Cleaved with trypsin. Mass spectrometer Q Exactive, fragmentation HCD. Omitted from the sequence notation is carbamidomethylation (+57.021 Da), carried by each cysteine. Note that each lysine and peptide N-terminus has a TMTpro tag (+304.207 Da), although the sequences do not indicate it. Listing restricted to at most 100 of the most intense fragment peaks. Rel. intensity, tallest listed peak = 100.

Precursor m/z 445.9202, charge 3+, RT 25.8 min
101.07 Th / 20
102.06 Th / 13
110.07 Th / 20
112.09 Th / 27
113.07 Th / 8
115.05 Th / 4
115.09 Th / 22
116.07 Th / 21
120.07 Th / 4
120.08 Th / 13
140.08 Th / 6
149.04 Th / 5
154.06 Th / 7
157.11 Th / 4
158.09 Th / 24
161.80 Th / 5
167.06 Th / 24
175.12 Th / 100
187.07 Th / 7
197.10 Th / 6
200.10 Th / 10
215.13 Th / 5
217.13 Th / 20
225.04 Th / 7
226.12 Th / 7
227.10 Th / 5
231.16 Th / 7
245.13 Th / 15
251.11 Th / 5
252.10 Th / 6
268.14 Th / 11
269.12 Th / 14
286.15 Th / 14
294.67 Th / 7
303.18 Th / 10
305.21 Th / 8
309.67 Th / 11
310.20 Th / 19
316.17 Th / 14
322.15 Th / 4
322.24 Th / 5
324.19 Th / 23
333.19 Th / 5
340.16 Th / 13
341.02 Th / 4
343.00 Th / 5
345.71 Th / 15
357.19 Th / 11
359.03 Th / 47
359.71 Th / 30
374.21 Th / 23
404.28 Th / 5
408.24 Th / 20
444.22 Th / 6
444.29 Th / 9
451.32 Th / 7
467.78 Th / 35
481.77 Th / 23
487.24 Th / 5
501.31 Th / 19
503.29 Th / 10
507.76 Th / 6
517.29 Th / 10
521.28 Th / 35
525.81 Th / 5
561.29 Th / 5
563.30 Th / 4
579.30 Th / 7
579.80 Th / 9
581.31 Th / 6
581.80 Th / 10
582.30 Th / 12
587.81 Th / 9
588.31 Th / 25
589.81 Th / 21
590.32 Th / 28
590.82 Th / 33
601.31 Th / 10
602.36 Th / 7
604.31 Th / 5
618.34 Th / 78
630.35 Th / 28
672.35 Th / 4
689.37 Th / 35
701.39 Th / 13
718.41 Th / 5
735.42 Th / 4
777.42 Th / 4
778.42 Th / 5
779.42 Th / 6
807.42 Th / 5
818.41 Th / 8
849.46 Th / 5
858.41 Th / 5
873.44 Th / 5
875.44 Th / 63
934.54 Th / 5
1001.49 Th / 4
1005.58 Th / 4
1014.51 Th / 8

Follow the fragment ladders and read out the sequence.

The neutral mass is 1334.739 Da for the 3+ precursor at m/z 445.9202.

y series, read from the C-terminus, starting from water plus a proton (19.018):
y1 175.12: +156.10 = R
y2 303.18: +128.06 = Q
y3 374.21: +71.03 = A
y4 521.28: +147.07 = F
y5 618.34: +97.06 = P
y6 689.37: +71.03 = A
y7 818.41: +129.04 = E
y8 875.44: +57.03 = G
The gap from the last y ion to the whole peptide (MH+) is 460.31, which corresponds to R with the terminal +304.21

Matched peptide: RGEAPFAQR. Calculated mass: 1334.738 Da.

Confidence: 99%
Interpreted peaks:
imm. Q 101.07
imm. E 102.06
imm. R-NH3 112.09
imm. F 120.08
y1-H2O 157.11
y1-NH3 158.09
y1 175.12
int GE 187.07
int AQ 200.10
int PF-CO 217.13
b1++ 231.16
int PF 245.13
y2-NH3 286.15
y2 303.18
cleaved tag 305.21
y5++ 309.67
int APF 316.17
b3++ 324.19
y3-NH3 357.19
b4++ 359.71
y3 374.21
b5++ 408.24
int PFAQ 444.22
b6++ 481.77
b2-NH3 501.31
b7++ 517.29
y4 521.28
y5-NH3 601.31
y5 618.34
b3-NH3 630.35
y6-NH3 672.35
y6 689.37
b4-NH3 701.39
b4 718.41
y7 818.41
y8-NH3 858.41
y8 875.44